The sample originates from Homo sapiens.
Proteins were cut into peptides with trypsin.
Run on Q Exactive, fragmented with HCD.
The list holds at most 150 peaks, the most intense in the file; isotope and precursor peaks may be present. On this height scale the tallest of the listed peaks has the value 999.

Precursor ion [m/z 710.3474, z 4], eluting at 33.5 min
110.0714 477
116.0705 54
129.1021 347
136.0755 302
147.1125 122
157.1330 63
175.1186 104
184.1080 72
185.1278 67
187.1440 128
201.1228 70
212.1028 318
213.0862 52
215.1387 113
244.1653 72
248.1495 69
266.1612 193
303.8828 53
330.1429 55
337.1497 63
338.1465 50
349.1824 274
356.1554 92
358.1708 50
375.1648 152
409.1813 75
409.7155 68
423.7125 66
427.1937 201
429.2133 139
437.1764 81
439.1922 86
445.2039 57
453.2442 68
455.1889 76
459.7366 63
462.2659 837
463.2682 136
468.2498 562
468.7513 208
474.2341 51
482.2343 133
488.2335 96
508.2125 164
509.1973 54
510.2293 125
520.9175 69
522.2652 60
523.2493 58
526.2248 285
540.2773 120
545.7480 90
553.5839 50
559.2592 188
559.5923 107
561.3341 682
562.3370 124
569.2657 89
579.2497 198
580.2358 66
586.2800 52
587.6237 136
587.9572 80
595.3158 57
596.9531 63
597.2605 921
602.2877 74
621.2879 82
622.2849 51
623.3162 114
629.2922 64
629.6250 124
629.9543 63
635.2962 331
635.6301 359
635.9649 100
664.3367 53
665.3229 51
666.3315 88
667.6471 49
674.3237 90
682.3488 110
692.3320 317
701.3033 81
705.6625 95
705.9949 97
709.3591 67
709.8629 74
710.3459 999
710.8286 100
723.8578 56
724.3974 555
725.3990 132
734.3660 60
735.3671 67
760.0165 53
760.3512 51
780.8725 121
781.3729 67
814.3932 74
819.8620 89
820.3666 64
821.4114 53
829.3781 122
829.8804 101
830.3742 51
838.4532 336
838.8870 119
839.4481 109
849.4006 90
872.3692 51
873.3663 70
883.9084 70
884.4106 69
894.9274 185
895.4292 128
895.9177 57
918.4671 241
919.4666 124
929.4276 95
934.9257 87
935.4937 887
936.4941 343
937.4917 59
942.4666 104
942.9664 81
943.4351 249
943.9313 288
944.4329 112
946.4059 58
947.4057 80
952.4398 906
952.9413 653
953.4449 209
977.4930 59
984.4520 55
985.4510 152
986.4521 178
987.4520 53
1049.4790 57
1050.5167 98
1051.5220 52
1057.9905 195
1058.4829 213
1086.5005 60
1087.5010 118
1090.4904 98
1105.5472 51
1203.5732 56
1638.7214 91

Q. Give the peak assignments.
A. 175.1186 y1 +R; 349.1824 y3 +SS; 462.2659 y4 +L; 561.3341 y5 +V; 724.3974 y6 +Y; 935.4937 y8 +PN; 468.2498 y8++; 1050.5167 y9 +D; 266.1612 b2 +HK; 184.1080 b3++ +T; 482.2343 b4 +D; 595.3158 b5 +L; 423.7125 b7++ +NH; 488.2335 b8++ +E; 1090.4904 b9 +N[Deamidated]; 545.7480 b9++; 1203.5732 b10 +L; 602.2877 b10++; 666.3315 b11++ +K; 780.8725 b14++ +GGD; 520.9175 b14+++; 559.2592 b15+++ +D; 894.9274 b16++ +L; 596.9531 b16+++; 952.4398 b17++ +D; 635.2962 b17+++; 667.6471 b18+++ +P; 1057.9905 b19++ +N; 705.6625 b19+++; 760.0165 b20+++ +Y; 821.4114 y7-NH3; 918.4671 y8-NH3; 459.7366 y8-NH3++; 248.1495 b2-H2O; 692.3320 b6-NH3; 829.3781 b15-H2O++; 943.4351 b17-H2O++; 1049.4790 b19-NH3++; 710.3459 precursor++++; 201.1228 internal LS; 212.1028 internal PN; 213.0862 internal DP; 358.1708 internal KGGD; 375.1648 internal PNY; 474.2341 internal PNYV; 110.0714 immonium H; 136.0755 immonium Y; 463.2682 y4 13C; 468.7513 y8++ 13C; 559.5923 b15+++ 13C; 562.3370 y5 13C; 635.6301 b17+++ 13C; 635.9649 b17+++ 13C2; 705.9949 b19+++ 13C; 725.3990 y6 13C; 760.3512 b20+++ 13C; 781.3729 b14++ 13C; 829.8804 b15-H2O++ 13C; 895.4292 b16++ 13C; 919.4666 y8-NH3 13C; 936.4941 y8 13C; 937.4917 y8 13C2; 943.9313 b17-H2O++ 13C; 944.4329 b17-H2O++ 13C2; 952.9413 b17++ 13C; 953.4449 b17++ 13C2; 1051.5220 y9 13C; 1058.4829 b19++ 13C

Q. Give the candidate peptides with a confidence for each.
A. HKTDLNHEN[Deamidated]LKGGDDLDPNYVLSSR (strong, 95%)

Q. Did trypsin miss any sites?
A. The number of missed sites is 2: after K2 and K11.

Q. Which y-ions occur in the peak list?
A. y1, y3, y4, y5, y6, y8 and y9.

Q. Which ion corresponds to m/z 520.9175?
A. You are looking at b14+++ at m/z 520.9175, which corresponds to the first 14 residues (HKTDLNHENLKGGD), charge 3+.

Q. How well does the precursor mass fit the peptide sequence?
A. The deviation from the calculated m/z of 710.3468 is +0.9 ppm.